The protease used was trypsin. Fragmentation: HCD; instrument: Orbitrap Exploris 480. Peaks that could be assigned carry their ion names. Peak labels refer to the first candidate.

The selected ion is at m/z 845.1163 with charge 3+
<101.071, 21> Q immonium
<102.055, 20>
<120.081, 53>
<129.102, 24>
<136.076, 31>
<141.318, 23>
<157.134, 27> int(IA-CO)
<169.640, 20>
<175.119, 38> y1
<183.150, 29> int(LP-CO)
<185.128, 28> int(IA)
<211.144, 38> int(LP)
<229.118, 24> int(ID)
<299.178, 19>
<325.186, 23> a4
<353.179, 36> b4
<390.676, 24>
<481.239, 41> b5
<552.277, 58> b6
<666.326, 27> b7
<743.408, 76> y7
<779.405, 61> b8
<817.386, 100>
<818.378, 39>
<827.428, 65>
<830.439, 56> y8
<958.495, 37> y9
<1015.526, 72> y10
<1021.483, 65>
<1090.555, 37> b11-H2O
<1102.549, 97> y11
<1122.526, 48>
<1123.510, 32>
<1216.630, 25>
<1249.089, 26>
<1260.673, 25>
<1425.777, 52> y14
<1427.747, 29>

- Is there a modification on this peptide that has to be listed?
  Yes. Modification list: cyclisation to pyroglutamate on the N-terminus.

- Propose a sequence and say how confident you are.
  * [Gln->pyro-Glu]-QLGAQANIDTLPIISGQSPTDIAAR | 99%

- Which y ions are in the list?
  y1, y7, y8, y9, y10, y11 and y14.